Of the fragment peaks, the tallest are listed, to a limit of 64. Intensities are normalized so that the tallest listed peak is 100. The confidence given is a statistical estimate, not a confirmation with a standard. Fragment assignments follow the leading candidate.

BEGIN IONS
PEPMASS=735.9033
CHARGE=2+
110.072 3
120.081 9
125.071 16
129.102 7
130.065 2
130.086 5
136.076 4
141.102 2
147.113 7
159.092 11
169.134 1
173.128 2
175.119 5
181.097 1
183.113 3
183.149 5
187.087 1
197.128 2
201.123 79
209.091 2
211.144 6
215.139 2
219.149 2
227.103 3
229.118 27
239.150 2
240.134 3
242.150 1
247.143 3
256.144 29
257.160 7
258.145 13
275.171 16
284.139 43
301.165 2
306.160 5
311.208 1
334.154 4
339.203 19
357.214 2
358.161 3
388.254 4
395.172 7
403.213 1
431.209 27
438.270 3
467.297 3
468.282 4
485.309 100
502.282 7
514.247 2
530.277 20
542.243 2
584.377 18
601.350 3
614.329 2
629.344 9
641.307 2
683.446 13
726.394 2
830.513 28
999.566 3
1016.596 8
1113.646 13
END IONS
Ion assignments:
y1 +K: 147.113
y2 +Q: 275.171
y3 +L: 388.254
y4 +P: 485.309
y5 +V: 584.377
y6 +V: 683.446
y7 +F: 830.513
y8 +W: 1016.596
y9 +P: 1113.646
b2 +DL: 229.118
b3 +E: 358.161
y1-H2O: 129.102
y1-NH3: 130.086
y2-H2O: 257.160
y2-NH3: 258.145
y4-H2O: 467.297
y4-NH3: 468.282
y8-NH3: 999.566
a2: 201.123
internal-VP-CO: 169.134
internal-PL-CO: 183.149
internal-VP: 197.128
internal-EP-H2O: 209.091
internal-PL: 211.144
internal-FV-CO: 219.149
internal-EP: 227.103
internal-LQ: 242.150
internal-FV: 247.143
internal-PW-CO: 256.144
internal-PW: 284.139
internal-WF-CO: 306.160
internal-WF: 334.154
internal-PLQ: 339.203
internal-PWF: 431.209
internal-VPLQ: 438.270
internal-PWFV: 530.277
internal-PWFVV: 629.344
internal-PWFVVP: 726.394
immonium F: 120.081
immonium W: 159.092
Candidates:
1) DLEPWFVVPLQK, 99%
Molecular formula: C72H107N15O18
Theoretical neutral mass: 1469.7919 Da
Intensity explained: 88%
Backbone bonds with an ion: 10 of 11
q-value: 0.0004
Precursor neutral mass: 1469.792 Da
Order taken from the database: D1-L2

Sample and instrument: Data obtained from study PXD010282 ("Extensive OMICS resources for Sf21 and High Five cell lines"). Species listed for the study: Spodoptera frugiperda and Trichoplusia ni. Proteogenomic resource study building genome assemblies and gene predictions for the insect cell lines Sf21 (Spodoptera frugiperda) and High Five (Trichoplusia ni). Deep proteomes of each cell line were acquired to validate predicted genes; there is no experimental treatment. Conditions of this sample: strain: Sf21; material: cells; extract: tryptic peptides, high pH reversed-phase prefractionated; method: MaxQuant Andromeda peak list, HCD FTMS. Cleaved with trypsin. Multiply charged fragments may be listed at their singly charged m/z, since the data were charge-deconvoluted.